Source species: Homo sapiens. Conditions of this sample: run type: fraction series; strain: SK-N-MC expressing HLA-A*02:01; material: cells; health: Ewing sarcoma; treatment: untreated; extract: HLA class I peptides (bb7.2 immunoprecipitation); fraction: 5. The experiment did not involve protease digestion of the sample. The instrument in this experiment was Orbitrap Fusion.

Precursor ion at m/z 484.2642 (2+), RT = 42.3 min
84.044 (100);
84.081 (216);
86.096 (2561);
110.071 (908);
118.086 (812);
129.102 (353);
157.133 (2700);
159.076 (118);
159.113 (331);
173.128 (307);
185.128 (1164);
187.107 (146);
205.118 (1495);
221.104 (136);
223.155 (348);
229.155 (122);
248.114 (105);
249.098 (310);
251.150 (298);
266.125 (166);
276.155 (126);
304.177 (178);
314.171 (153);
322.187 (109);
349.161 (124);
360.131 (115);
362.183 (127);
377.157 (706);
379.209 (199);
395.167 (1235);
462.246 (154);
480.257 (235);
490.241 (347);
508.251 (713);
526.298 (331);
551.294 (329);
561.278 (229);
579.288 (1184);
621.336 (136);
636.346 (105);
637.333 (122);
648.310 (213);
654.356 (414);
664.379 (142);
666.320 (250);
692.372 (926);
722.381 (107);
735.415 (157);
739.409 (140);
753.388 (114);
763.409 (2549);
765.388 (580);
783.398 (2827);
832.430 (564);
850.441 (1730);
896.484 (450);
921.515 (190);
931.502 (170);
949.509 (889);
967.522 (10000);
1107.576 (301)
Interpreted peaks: y1 (118.086); y2 (205.118); y3 (276.155); y5 (526.298); y6 (654.356); y7 (783.398); y8 (896.484); b2 (185.128); b3 (314.171); b5 (579.288); b6 (692.372); b7 (763.409); b8 (850.441); y2-H2O (187.107); y6-H2O (636.346); y6-NH3 (637.333); y7-H2O (765.388); b5-H2O (561.278); b8-H2O (832.430); a2 (157.133); a5 (551.294); a6 (664.379); a7 (735.415); parent (967.522); AS internal (159.076); HI-CO internal (223.155); HI internal (251.150); QH internal (266.125); HIA internal (322.187); EQH-H2O internal (377.157); QHI internal (379.209); EQH internal (395.167); LEQH internal (508.251); E-H2O immonium (84.044); L/I immonium (86.096); H immonium (110.071)
Peptide: ALEQHIASV - 0.99
Modifications: none | Calculated mass: 966.5134 Da | Precursor mass error: +0.4 ppm | Explained intensity: 87% | Cleavages seen: 8 of 8 | Species: Homo sapiens | Precursor neutral mass: 966.514 Da